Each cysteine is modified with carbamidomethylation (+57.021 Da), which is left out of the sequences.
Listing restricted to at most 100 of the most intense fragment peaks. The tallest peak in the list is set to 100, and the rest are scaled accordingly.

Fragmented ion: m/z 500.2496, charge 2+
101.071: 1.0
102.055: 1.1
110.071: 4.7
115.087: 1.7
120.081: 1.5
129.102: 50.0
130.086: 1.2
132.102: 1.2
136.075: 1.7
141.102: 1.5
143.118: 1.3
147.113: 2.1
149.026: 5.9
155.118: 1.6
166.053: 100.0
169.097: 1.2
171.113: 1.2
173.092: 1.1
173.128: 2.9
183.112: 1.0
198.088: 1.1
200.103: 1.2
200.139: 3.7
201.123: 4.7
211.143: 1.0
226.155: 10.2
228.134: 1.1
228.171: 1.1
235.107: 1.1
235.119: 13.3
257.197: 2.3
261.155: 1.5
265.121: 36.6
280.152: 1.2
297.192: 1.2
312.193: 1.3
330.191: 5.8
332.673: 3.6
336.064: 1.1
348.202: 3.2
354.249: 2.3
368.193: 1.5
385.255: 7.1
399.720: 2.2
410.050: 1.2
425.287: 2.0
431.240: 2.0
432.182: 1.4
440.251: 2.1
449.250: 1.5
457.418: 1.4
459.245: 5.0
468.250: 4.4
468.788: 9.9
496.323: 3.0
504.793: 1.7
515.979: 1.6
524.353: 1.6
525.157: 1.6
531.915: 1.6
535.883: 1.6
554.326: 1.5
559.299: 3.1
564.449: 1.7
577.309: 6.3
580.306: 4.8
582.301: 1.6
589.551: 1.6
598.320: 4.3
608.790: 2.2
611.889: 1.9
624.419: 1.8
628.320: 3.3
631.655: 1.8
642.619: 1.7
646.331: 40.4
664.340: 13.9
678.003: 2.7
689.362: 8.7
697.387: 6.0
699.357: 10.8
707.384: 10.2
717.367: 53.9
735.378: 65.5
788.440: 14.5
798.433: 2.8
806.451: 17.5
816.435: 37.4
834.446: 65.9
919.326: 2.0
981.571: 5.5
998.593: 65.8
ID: HPLTQSAVM[+15.9949], 0.99
Chemical formula: C42H70N12O14S | Precursor mass error: -0.9 ppm | Intensity explained: 64% | Taxon: Homo sapiens | Observed mass: 998.485 Da | Residues whose order the peaks leave open: H1-P2
Identified fragments:
Imm-Q: 101.071
y1-CH4SO: 102.055
Imm-H: 110.071
internal AV-CO: 143.118
y1: 166.053
internal AV: 171.113
y2-CH4SO: 201.123
internal PL: 211.143
b2: 235.119
y2: 265.121
b5-H2O 2+: 280.152
internal PLT: 312.193
b3-H2O: 330.191
b6 2+: 332.673
b3: 348.202
b7 2+: 368.193
b4-H2O: 431.240
internal PLTQ: 440.251
b4: 449.250
precursor-CH4SO 2+: 468.250
b5-H2O: 559.299
b5: 577.309
internal PLTQSA: 598.320
b6-H2O: 646.331
b6: 664.340
a7: 707.384
b7-H2O: 717.367
b7: 735.378
y8-CH4SO: 798.433
a8: 806.451
b8-H2O: 816.435
b8: 834.446

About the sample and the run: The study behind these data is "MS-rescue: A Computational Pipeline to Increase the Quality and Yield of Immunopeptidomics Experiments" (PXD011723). Material from Homo sapiens was analysed. Immunopeptidomics of the Jurkat T-cell leukemia line, in which HLA class I peptides were isolated after cell lysis with different detergents at concentrations above or below their critical micelle concentration. The data serve to test a computational pipeline that refines peptide-spectrum assignment using the HLA allele binding specificities of the cell line. Detergent lysis, W6/32 anti-HLA class I immunoprecipitation, acid elution, reversed-phase prefractionation pooled into two fractions (odd/even), nano-UPLC-MS/MS on Orbitrap Fusion Lumos, unspecific cleavage, label-free. Prep note: protease digestion skipped. Instrument of acquisition: Orbitrap Fusion Lumos.